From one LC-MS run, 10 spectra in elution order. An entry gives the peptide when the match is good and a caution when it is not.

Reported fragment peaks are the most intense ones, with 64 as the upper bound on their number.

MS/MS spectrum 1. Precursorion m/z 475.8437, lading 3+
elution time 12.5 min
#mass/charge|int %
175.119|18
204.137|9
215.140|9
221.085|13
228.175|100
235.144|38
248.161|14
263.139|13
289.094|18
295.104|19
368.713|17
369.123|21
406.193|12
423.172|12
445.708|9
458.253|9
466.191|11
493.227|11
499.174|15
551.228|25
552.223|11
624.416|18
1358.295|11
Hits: unknown

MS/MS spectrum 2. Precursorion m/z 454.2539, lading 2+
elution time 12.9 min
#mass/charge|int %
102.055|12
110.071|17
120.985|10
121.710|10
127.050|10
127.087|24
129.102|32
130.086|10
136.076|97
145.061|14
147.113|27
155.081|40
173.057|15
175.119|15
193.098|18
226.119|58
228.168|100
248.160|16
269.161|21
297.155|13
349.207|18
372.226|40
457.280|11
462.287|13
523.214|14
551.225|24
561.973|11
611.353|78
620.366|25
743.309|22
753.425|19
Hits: {"GPAAPAAPQK": "fairly confident"}
Error: +1.0 ppm
Backbone bonds with an ion: 5 of 9
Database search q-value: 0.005
Fragment annotation: 127.087: a2, 129.102: y1-18, 130.086: y1-17, 147.113: y1, 155.081: b2, 226.119: b3, 269.161: a4, 297.155: b4, 372.226: y3, 611.353: y6, 753.425: y8

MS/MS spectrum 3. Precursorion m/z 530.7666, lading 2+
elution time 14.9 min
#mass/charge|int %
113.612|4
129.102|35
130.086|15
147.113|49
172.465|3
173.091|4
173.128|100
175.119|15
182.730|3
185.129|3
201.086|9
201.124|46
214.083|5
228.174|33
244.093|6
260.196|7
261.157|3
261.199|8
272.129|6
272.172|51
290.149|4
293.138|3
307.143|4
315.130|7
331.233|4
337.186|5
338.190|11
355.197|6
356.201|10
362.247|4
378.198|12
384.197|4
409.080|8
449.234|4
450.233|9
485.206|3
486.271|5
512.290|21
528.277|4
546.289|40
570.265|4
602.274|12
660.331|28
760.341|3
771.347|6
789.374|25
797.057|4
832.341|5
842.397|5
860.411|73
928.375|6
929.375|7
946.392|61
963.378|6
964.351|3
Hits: {"SLAENPASSGK": "confident"}
Error: -0.9 ppm
Backbone bonds with an ion: 7 of 10
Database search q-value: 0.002
Fragment annotation: 129.102: y1-18, 130.086: y1-17, 147.113: y1, 173.091: int. AE-28, 173.128: a2, 185.129: int. LA, 201.086: int. AE, 201.124: b2, 244.093: int. EN, 315.130: int. AEN, 378.198: y4, 449.234: y5, 528.277: y6-18, 546.289: y6, 660.331: y7, 789.374: y8, 842.397: y9-18, 860.411: y9

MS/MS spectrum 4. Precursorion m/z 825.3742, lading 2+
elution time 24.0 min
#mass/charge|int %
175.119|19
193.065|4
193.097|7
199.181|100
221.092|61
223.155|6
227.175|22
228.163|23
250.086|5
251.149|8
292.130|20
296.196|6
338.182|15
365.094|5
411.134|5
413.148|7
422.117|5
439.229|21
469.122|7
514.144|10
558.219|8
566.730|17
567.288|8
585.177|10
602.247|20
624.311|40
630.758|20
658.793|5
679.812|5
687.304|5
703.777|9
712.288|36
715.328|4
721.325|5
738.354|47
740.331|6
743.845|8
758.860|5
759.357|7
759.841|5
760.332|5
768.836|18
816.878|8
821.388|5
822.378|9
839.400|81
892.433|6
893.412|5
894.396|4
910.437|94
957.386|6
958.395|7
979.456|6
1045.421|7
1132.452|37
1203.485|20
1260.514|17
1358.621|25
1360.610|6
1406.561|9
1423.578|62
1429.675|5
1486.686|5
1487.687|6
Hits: not identified

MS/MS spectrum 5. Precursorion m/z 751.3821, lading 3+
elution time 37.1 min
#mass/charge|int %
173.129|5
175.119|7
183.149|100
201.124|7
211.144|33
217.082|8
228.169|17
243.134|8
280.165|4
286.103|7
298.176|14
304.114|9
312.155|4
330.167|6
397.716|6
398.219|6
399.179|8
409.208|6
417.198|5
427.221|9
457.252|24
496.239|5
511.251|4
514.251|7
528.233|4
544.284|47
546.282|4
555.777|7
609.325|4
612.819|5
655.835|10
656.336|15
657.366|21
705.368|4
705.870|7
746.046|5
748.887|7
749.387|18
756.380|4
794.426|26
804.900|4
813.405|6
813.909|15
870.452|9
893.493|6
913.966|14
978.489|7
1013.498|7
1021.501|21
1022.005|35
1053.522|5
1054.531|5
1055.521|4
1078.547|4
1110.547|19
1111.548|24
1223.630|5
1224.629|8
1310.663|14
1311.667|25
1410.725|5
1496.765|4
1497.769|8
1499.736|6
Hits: unknown

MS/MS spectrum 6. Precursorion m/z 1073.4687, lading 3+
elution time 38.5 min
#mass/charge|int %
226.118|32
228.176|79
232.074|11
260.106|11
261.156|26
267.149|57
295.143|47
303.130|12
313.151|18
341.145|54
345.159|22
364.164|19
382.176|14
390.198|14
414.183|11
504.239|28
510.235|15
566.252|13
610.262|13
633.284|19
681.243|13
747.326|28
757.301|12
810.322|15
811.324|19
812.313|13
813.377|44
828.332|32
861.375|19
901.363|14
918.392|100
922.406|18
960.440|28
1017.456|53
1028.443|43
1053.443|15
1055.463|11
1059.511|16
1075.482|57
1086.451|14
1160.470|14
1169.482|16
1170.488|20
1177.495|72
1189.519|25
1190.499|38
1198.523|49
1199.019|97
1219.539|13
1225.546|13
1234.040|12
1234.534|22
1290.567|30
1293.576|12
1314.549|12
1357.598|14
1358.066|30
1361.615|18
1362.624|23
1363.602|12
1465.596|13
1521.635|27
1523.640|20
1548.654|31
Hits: no peptide assigned

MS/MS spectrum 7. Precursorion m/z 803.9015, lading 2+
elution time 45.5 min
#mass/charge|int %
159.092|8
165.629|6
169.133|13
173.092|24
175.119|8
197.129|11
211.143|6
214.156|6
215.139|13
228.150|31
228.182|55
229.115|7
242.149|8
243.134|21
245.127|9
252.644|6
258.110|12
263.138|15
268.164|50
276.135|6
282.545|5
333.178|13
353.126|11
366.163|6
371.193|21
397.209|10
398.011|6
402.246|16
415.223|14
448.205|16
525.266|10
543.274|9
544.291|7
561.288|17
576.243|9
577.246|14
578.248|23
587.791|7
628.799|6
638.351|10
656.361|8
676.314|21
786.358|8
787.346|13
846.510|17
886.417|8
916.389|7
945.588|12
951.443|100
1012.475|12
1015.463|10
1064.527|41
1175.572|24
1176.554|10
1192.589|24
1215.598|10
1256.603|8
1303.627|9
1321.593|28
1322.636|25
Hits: no reliable match

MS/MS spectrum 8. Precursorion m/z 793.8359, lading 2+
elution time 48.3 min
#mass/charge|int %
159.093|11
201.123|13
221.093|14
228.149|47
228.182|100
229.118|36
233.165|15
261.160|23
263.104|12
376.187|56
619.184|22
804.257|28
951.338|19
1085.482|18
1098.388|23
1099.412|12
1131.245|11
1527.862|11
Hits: not identified

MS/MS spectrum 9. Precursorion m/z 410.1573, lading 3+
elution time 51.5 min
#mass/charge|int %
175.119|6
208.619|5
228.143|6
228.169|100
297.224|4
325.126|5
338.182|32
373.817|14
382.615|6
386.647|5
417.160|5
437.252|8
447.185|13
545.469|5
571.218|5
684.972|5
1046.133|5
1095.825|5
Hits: no reliable match

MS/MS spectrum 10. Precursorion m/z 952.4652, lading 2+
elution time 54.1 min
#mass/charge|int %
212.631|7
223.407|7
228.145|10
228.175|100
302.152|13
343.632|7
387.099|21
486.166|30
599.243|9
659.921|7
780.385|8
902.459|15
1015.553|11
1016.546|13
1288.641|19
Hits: {"C(+57.02)NEVLSWLEANQLAEK": "tentative"}
Fragment annotation: 387.099: b3-17, 486.166: b4-17, 599.243: b5-17, 902.459: y8, 1015.553: y9, 1288.641: y11

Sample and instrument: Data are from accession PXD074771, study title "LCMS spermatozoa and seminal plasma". Taxon: Equus caballus. Paired proteomic comparison of seminal plasma and spermatozoa fractions obtained from the same ejaculates of adult stallions. The aim is to compare abundance-based functional specialization between the two semen compartments. Ejaculates separated into seminal plasma and sperm pellet; proteins digested and analysed by Vanquish nanoLC with Orbitrap Exploris 240 in DDA mode; Sequest HT search against horse UniProt proteome, 1% FDR. Digestion enzyme: trypsin. Spectra were acquired by HCD fragmentation.